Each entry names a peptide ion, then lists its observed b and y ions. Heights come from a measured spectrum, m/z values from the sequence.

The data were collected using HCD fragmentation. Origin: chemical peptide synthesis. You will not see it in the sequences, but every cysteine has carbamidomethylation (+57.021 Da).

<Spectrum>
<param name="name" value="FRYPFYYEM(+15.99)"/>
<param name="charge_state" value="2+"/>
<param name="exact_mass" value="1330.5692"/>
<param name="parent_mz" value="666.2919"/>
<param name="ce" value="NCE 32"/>
<peaks>
<pt moz="166.0532" relInt="999" ann="y1"/>
<pt moz="295.0958" relInt="210" ann="y2"/>
<pt moz="304.1768" relInt="200" ann="b2"/>
<pt moz="356.1843" relInt="10" ann="b5++"/>
<pt moz="437.7159" relInt="40" ann="b6++"/>
<pt moz="458.1591" relInt="120" ann="y3"/>
<pt moz="467.2401" relInt="120" ann="b3"/>
<pt moz="519.2476" relInt="20" ann="b7++"/>
<pt moz="564.2929" relInt="20" ann="b4"/>
<pt moz="621.2225" relInt="30" ann="y4"/>
<pt moz="711.3613" relInt="400" ann="b5"/>
<pt moz="865.3437" relInt="20" ann="y6"/>
<pt moz="874.4246" relInt="749" ann="b6"/>
<pt moz="1028.4070" relInt="10" ann="y7"/>
<pt moz="1037.4879" relInt="340" ann="b7"/>
<pt moz="1166.5305" relInt="250" ann="b8"/>
</peaks>
</Spectrum>

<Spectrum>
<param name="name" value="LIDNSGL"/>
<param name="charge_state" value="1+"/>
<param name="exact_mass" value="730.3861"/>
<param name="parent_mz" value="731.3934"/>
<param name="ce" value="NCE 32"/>
<peaks>
<pt moz="132.1019" relInt="200" ann="y1"/>
<pt moz="189.1234" relInt="158" ann="y2"/>
<pt moz="227.1754" relInt="999" ann="b2"/>
<pt moz="276.1554" relInt="652" ann="y3"/>
<pt moz="342.2024" relInt="757" ann="b3"/>
<pt moz="390.1983" relInt="179" ann="y4"/>
<pt moz="456.2453" relInt="221" ann="b4"/>
<pt moz="505.2253" relInt="179" ann="y5"/>
<pt moz="543.2773" relInt="452" ann="b5"/>
<pt moz="600.2988" relInt="126" ann="b6"/>
<pt moz="618.3093" relInt="105" ann="y6"/>
</peaks>
</Spectrum>

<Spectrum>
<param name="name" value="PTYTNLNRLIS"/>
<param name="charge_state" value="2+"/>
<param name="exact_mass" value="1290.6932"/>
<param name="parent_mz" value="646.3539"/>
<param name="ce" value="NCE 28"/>
<peaks>
<pt moz="106.0499" relInt="30" ann="y1"/>
<pt moz="199.1077" relInt="380" ann="b2"/>
<pt moz="219.1339" relInt="70" ann="y2"/>
<pt moz="362.1711" relInt="90" ann="b3"/>
<pt moz="463.2187" relInt="80" ann="b4"/>
<pt moz="480.7485" relInt="410" ann="b8++"/>
<pt moz="488.3191" relInt="40" ann="y4"/>
<pt moz="537.2905" relInt="999" ann="b9++"/>
<pt moz="547.3036" relInt="30" ann="y9++"/>
<pt moz="577.2617" relInt="40" ann="b5"/>
<pt moz="593.8326" relInt="529" ann="b10++"/>
<pt moz="602.3621" relInt="160" ann="y5"/>
<pt moz="690.3457" relInt="40" ann="b6"/>
<pt moz="715.4461" relInt="130" ann="y6"/>
<pt moz="829.4890" relInt="220" ann="y7"/>
<pt moz="930.5367" relInt="330" ann="y8"/>
<pt moz="960.4897" relInt="40" ann="b8"/>
<pt moz="1073.5739" relInt="120" ann="b9"/>
<pt moz="1093.6000" relInt="440" ann="y9"/>
<pt moz="1186.6578" relInt="10" ann="b10"/>
<pt moz="1194.6477" relInt="200" ann="y10"/>
</peaks>
</Spectrum>

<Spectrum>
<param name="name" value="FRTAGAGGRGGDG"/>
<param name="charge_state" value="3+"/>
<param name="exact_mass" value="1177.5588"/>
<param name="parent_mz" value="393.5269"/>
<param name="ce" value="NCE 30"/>
<peaks>
<pt moz="191.0663" relInt="50" ann="y2"/>
<pt moz="203.1159" relInt="20" ann="b3++"/>
<pt moz="267.1452" relInt="20" ann="b5++"/>
<pt moz="288.1302" relInt="40" ann="y7++"/>
<pt moz="304.1768" relInt="60" ann="b2"/>
<pt moz="305.1092" relInt="10" ann="y4"/>
<pt moz="323.6488" relInt="30" ann="y8++"/>
<pt moz="405.2245" relInt="90" ann="b3"/>
<pt moz="437.7357" relInt="20" ann="b9++"/>
<pt moz="461.2103" relInt="20" ann="y5"/>
<pt moz="476.2616" relInt="80" ann="b4"/>
<pt moz="494.7572" relInt="50" ann="b11++"/>
<pt moz="518.2318" relInt="230" ann="y6"/>
<pt moz="533.2831" relInt="759" ann="b5"/>
<pt moz="552.2707" relInt="220" ann="b12++"/>
<pt moz="575.2532" relInt="999" ann="y7"/>
<pt moz="604.3202" relInt="120" ann="b6"/>
<pt moz="646.2903" relInt="80" ann="y8"/>
<pt moz="661.3416" relInt="10" ann="b7"/>
<pt moz="703.3118" relInt="80" ann="y9"/>
</peaks>
</Spectrum>

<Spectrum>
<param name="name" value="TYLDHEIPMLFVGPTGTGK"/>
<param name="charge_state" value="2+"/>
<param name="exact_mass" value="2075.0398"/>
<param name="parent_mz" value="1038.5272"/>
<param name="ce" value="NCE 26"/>
<peaks>
<pt moz="617.3253" relInt="375" ann="y7"/>
<pt moz="630.2882" relInt="125" ann="b5"/>
<pt moz="759.3308" relInt="500" ann="b6"/>
<pt moz="792.4161" relInt="250" ann="y15++"/>
<pt moz="863.4622" relInt="125" ann="y9"/>
<pt moz="872.4149" relInt="999" ann="b7"/>
<pt moz="1204.6394" relInt="999" ann="y12"/>
<pt moz="1317.7235" relInt="250" ann="y13"/>
<pt moz="1459.7290" relInt="125" ann="b12"/>
</peaks>
</Spectrum>

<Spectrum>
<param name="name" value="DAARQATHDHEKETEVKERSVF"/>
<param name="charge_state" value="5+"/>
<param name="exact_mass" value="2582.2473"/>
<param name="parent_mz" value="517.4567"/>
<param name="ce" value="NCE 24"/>
<peaks>
<pt moz="166.0863" relInt="378" ann="y1"/>
<pt moz="187.0713" relInt="324" ann="b2"/>
<pt moz="352.1867" relInt="81" ann="y3"/>
<pt moz="383.2163" relInt="135" ann="y6++"/>
<pt moz="432.7505" relInt="972" ann="y7++"/>
<pt moz="454.2166" relInt="162" ann="b12+++"/>
<pt moz="483.7230" relInt="243" ann="b9++"/>
<pt moz="494.2596" relInt="216" ann="y12+++"/>
<pt moz="497.2308" relInt="135" ann="b13+++"/>
<pt moz="539.9459" relInt="459" ann="y13+++"/>
<pt moz="547.7957" relInt="81" ann="y9++"/>
<pt moz="552.2525" relInt="216" ann="b10++"/>
<pt moz="573.9276" relInt="999" ann="b15+++"/>
<pt moz="578.2882" relInt="81" ann="y14+++"/>
<pt moz="606.9504" relInt="189" ann="b16+++"/>
<pt moz="612.3170" relInt="162" ann="y10++"/>
<pt moz="613.3052" relInt="189" ann="b6"/>
<pt moz="623.9745" relInt="513" ann="y15+++"/>
<pt moz="637.3304" relInt="297" ann="y5"/>
<pt moz="657.6570" relInt="324" ann="y16+++"/>
<pt moz="681.3361" relInt="189" ann="y17+++"/>
</peaks>
</Spectrum>

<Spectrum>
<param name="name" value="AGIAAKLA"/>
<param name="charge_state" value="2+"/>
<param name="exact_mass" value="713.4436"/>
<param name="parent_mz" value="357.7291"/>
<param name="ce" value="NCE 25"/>
<peaks>
<pt moz="129.0659" relInt="90" ann="b2"/>
<pt moz="203.1390" relInt="30" ann="y2"/>
<pt moz="242.1499" relInt="180" ann="b3"/>
<pt moz="293.6998" relInt="190" ann="y6++"/>
<pt moz="313.1870" relInt="60" ann="b4"/>
<pt moz="322.2105" relInt="10" ann="y7++"/>
<pt moz="331.2340" relInt="130" ann="y3"/>
<pt moz="402.2711" relInt="310" ann="y4"/>
<pt moz="473.3082" relInt="999" ann="y5"/>
<pt moz="512.3191" relInt="20" ann="b6"/>
<pt moz="586.3923" relInt="100" ann="y6"/>
<pt moz="625.4032" relInt="40" ann="b7"/>
<pt moz="643.4138" relInt="170" ann="y7"/>
</peaks>
</Spectrum>

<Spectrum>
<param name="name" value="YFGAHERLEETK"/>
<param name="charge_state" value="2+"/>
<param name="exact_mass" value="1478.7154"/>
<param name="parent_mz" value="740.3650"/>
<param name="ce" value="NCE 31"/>
<peaks>
<pt moz="147.1128" relInt="340" ann="y1"/>
<pt moz="248.1605" relInt="869" ann="y2"/>
<pt moz="311.1390" relInt="250" ann="b2"/>
<pt moz="368.1605" relInt="410" ann="b3"/>
<pt moz="377.2031" relInt="160" ann="y3"/>
<pt moz="506.2457" relInt="60" ann="y4"/>
<pt moz="521.2698" relInt="350" ann="y8++"/>
<pt moz="552.2671" relInt="170" ann="b9++"/>
<pt moz="556.7884" relInt="120" ann="y9++"/>
<pt moz="585.2991" relInt="999" ann="y10++"/>
<pt moz="616.7884" relInt="659" ann="b10++"/>
<pt moz="619.3297" relInt="50" ann="y5"/>
<pt moz="658.8333" relInt="749" ann="y11++"/>
<pt moz="667.3122" relInt="430" ann="b11++"/>
<pt moz="705.2991" relInt="160" ann="b6"/>
<pt moz="775.4308" relInt="230" ann="y6"/>
<pt moz="861.4002" relInt="130" ann="b7"/>
<pt moz="904.4734" relInt="350" ann="y7"/>
<pt moz="974.4843" relInt="60" ann="b8"/>
<pt moz="1041.5323" relInt="569" ann="y8"/>
<pt moz="1103.5269" relInt="370" ann="b9"/>
<pt moz="1112.5695" relInt="130" ann="y9"/>
<pt moz="1169.5909" relInt="819" ann="y10"/>
<pt moz="1232.5695" relInt="689" ann="b10"/>
<pt moz="1333.6172" relInt="130" ann="b11"/>
</peaks>
</Spectrum>

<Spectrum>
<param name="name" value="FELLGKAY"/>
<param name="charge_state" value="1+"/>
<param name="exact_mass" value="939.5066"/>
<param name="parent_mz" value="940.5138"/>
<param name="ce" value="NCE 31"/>
<peaks>
<pt moz="253.1183" relInt="30" ann="y2"/>
<pt moz="277.1183" relInt="999" ann="b2"/>
<pt moz="381.2133" relInt="170" ann="y3"/>
<pt moz="390.2024" relInt="849" ann="b3"/>
<pt moz="438.2347" relInt="240" ann="y4"/>
<pt moz="503.2864" relInt="90" ann="b4"/>
<pt moz="551.3188" relInt="80" ann="y5"/>
<pt moz="560.3079" relInt="60" ann="b5"/>
<pt moz="664.4028" relInt="60" ann="y6"/>
<pt moz="688.4028" relInt="50" ann="b6"/>
<pt moz="759.4399" relInt="290" ann="b7"/>
</peaks>
</Spectrum>

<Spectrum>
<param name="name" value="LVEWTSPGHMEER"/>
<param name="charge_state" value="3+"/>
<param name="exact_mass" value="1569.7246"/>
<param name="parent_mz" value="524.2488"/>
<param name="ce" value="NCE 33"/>
<peaks>
<pt moz="175.1190" relInt="150" ann="y1"/>
<pt moz="213.1598" relInt="579" ann="b2"/>
<pt moz="304.1616" relInt="240" ann="y2"/>
<pt moz="342.2024" relInt="90" ann="b3"/>
<pt moz="351.1554" relInt="200" ann="y5++"/>
<pt moz="379.6661" relInt="100" ann="y6++"/>
<pt moz="428.1925" relInt="999" ann="y7++"/>
<pt moz="433.2041" relInt="100" ann="y3"/>
<pt moz="471.7085" relInt="549" ann="y8++"/>
<pt moz="522.2324" relInt="240" ann="y9++"/>
<pt moz="528.2817" relInt="10" ann="b4"/>
<pt moz="564.2446" relInt="210" ann="y4"/>
<pt moz="615.2720" relInt="180" ann="y10++"/>
<pt moz="679.7933" relInt="180" ann="y11++"/>
<pt moz="701.3035" relInt="110" ann="y5"/>
<pt moz="729.3275" relInt="40" ann="y12++"/>
<pt moz="758.3250" relInt="200" ann="y6"/>
<pt moz="855.3777" relInt="969" ann="y7"/>
<pt moz="942.4098" relInt="370" ann="y8"/>
<pt moz="1043.4575" relInt="380" ann="y9"/>
<pt moz="1229.5367" relInt="30" ann="y10"/>
</peaks>
</Spectrum>

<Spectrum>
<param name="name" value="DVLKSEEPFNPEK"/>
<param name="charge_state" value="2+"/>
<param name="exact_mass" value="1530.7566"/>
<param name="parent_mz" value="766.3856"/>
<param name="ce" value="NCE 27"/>
<peaks>
<pt moz="147.1128" relInt="90" ann="y1"/>
<pt moz="215.1026" relInt="400" ann="b2"/>
<pt moz="276.1554" relInt="20" ann="y2"/>
<pt moz="328.1867" relInt="170" ann="b3"/>
<pt moz="373.2082" relInt="629" ann="y3"/>
<pt moz="456.2816" relInt="60" ann="b4"/>
<pt moz="487.2511" relInt="100" ann="y4"/>
<pt moz="543.3137" relInt="90" ann="b5"/>
<pt moz="580.2852" relInt="20" ann="b10++"/>
<pt moz="602.7958" relInt="480" ann="y10++"/>
<pt moz="634.3195" relInt="20" ann="y5"/>
<pt moz="659.3379" relInt="529" ann="y11++"/>
<pt moz="672.3563" relInt="80" ann="b6"/>
<pt moz="708.8721" relInt="150" ann="y12++"/>
<pt moz="731.3723" relInt="460" ann="y6"/>
<pt moz="801.3989" relInt="260" ann="b7"/>
<pt moz="860.4149" relInt="170" ann="y7"/>
<pt moz="898.4517" relInt="10" ann="b8"/>
<pt moz="989.4575" relInt="200" ann="y8"/>
<pt moz="1045.5200" relInt="70" ann="b9"/>
<pt moz="1076.4895" relInt="999" ann="y9"/>
<pt moz="1159.5630" relInt="220" ann="b10"/>
<pt moz="1204.5845" relInt="270" ann="y10"/>
<pt moz="1317.6685" relInt="60" ann="y11"/>
<pt moz="1385.6583" relInt="50" ann="b12"/>
</peaks>
</Spectrum>

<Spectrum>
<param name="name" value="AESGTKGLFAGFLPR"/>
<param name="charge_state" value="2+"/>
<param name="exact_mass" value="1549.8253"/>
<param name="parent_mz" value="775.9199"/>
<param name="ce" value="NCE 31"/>
<peaks>
<pt moz="175.1190" relInt="60" ann="y1"/>
<pt moz="201.0870" relInt="120" ann="b2"/>
<pt moz="272.1717" relInt="170" ann="y2"/>
<pt moz="288.1190" relInt="40" ann="b3"/>
<pt moz="345.1405" relInt="30" ann="b4"/>
<pt moz="385.2558" relInt="80" ann="y3"/>
<pt moz="446.1881" relInt="80" ann="b5"/>
<pt moz="532.3242" relInt="40" ann="y4"/>
<pt moz="553.3295" relInt="200" ann="y10++"/>
<pt moz="574.2831" relInt="50" ann="b6"/>
<pt moz="589.3456" relInt="200" ann="y5"/>
<pt moz="603.8533" relInt="60" ann="y11++"/>
<pt moz="631.3046" relInt="90" ann="b7"/>
<pt moz="632.3641" relInt="90" ann="y12++"/>
<pt moz="640.3377" relInt="40" ann="b13++"/>
<pt moz="660.3828" relInt="250" ann="y6"/>
<pt moz="675.8801" relInt="569" ann="y13++"/>
<pt moz="740.4014" relInt="80" ann="y14++"/>
<pt moz="744.3887" relInt="100" ann="b8"/>
<pt moz="807.4512" relInt="440" ann="y7"/>
<pt moz="891.4570" relInt="40" ann="b9"/>
<pt moz="920.5353" relInt="180" ann="y8"/>
<pt moz="962.4942" relInt="30" ann="b10"/>
<pt moz="977.5567" relInt="999" ann="y9"/>
<pt moz="1019.5156" relInt="20" ann="b11"/>
<pt moz="1105.6517" relInt="210" ann="y10"/>
<pt moz="1166.5841" relInt="20" ann="b12"/>
<pt moz="1206.6993" relInt="50" ann="y11"/>
<pt moz="1263.7208" relInt="50" ann="y12"/>
<pt moz="1279.6681" relInt="40" ann="b13"/>
<pt moz="1350.7528" relInt="80" ann="y13"/>
</peaks>
</Spectrum>

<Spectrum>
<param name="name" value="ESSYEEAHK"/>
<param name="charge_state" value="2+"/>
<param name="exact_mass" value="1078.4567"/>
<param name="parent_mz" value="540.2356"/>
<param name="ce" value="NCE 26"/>
<peaks>
<pt moz="147.1128" relInt="320" ann="y1"/>
<pt moz="217.0819" relInt="260" ann="b2"/>
<pt moz="284.1717" relInt="250" ann="y2"/>
<pt moz="304.1139" relInt="60" ann="b3"/>
<pt moz="355.2088" relInt="190" ann="y3"/>
<pt moz="388.6823" relInt="230" ann="y6++"/>
<pt moz="432.1983" relInt="549" ann="y7++"/>
<pt moz="475.7143" relInt="380" ann="y8++"/>
<pt moz="484.2514" relInt="539" ann="y4"/>
<pt moz="613.2940" relInt="999" ann="y5"/>
<pt moz="776.3574" relInt="500" ann="y6"/>
<pt moz="863.3893" relInt="989" ann="y7"/>
<pt moz="950.4214" relInt="120" ann="y8"/>
</peaks>
</Spectrum>